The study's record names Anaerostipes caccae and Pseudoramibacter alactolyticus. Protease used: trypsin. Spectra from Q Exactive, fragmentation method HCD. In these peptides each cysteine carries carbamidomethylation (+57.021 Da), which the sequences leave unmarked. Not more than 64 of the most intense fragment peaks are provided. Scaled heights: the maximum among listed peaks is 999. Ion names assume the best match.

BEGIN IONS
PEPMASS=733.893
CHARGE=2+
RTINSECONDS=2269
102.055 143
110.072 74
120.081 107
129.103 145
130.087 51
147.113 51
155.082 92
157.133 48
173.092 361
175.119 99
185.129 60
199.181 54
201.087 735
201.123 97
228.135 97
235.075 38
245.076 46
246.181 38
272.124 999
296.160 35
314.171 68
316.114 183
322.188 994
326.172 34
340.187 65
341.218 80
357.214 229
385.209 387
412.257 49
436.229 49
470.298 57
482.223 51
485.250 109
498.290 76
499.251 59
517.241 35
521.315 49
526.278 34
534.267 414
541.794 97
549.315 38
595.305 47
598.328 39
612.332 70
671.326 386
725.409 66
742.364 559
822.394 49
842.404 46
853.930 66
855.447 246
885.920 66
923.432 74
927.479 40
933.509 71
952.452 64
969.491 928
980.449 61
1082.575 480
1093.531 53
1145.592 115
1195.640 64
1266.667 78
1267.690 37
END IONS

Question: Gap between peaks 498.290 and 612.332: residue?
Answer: The distance between the peaks is 114.042, which fits the residue mass of asparagine (N), 114.043.

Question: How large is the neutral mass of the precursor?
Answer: In daltons, 1465.771, from (m/z − 1.00728) × 2.

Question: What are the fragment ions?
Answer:
175.119,y1 +R
322.188,y2 +F
534.267,y4 +PD
671.326,y5 +H
742.364,y6 +A
855.447,y7 +I
969.491,y8 +N
485.250,y8 2+
1082.575,y9 +I
541.794,y9 2+
598.328,y10 2+ +L
201.087,b2 +AE
272.124,b3 +A
385.209,b4 +L
498.290,b5 +I
612.332,b6 +N
933.509,b9 +IAH
1145.592,b11 +PD
517.241,y4-NH3
595.305,b6-NH3
173.092,a2
357.214,a4
470.298,a5
157.133,AL-CO internal
185.129,AL internal
228.135,IN internal
296.160,EAL-H2O internal
314.171,EAL internal
341.218,LIN internal
412.257,ALIN internal
436.229,NIAH internal
102.055,imm. E
110.072,imm. H
120.081,imm. F

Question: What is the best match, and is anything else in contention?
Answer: AEALINIAHPDFR (prob. 99%)

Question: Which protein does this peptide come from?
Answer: Butyryl-CoA:acetate CoA-transferase (ANACAC_01149, B0MC58, Anaerostipes caccae), residues 416 to 428.

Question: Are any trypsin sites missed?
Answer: No missed sites.

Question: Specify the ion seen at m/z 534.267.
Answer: At m/z 534.267 the ion is y4, which denotes the last 4 residues (PDFR), charge 1+.

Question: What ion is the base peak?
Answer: m/z 272.124 represents b3, namely the first 3 residues (AEA), charge 1+.